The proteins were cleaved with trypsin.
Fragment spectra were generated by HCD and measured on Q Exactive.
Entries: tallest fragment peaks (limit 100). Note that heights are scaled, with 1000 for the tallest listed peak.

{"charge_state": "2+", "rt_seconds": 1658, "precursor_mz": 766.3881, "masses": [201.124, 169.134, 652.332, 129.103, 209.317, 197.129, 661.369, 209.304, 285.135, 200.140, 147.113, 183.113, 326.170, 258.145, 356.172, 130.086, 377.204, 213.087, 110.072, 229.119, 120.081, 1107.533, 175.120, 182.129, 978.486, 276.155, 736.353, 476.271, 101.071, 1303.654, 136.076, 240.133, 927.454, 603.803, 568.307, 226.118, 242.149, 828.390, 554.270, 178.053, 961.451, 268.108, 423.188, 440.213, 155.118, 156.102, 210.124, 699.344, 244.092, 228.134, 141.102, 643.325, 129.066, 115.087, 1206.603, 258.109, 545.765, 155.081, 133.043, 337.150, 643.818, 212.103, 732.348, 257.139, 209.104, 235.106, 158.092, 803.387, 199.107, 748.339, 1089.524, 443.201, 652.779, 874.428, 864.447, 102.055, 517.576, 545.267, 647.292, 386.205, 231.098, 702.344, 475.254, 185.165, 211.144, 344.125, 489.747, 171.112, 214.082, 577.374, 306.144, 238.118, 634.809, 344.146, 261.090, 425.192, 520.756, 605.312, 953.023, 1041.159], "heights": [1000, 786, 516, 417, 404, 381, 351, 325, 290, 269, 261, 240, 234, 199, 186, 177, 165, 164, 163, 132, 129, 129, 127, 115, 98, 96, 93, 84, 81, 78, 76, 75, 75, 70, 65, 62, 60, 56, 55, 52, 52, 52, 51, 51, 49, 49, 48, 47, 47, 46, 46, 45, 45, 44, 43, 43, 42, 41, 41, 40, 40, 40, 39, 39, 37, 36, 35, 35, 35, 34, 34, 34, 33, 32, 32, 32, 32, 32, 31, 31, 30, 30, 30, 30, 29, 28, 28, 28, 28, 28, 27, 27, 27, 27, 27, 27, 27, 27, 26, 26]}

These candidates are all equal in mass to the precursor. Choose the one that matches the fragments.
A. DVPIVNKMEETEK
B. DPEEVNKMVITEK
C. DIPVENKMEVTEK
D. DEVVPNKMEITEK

The answer is C. The b and y ions that match come to 5 for A, 4 for B, 18 for C and 4 for D.

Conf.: very strong
Labelled peaks: 102.06: immonium E, 129.10: y(1)-18, 130.09: y(1)-17, 147.11: y(1), 201.12: a(2), 229.12: b(2), 258.15: y(2)-18, 276.16: y(2), 326.17: b(3), 377.20: y(3), 440.21: int(PVEN), 476.27: y(4), 489.75: y(8)^2+, 545.27: y(9)-18^2+, 545.77: y(9)-18^2+ isotope, 554.27: y(9)^2+, 568.31: int(PVENK), 603.80: y(10)^2+, 605.31: y(5), 643.33: y(11)-18^2+, 643.82: y(11)-17^2+, 652.33: y(11)^2+, 699.34: int(PVENKM), 736.35: y(6), 864.45: y(7), 927.45: b(8), 978.49: y(8), 1089.52: y(9)-18, 1107.53: y(9), 1206.60: y(10), 1303.65: y(11)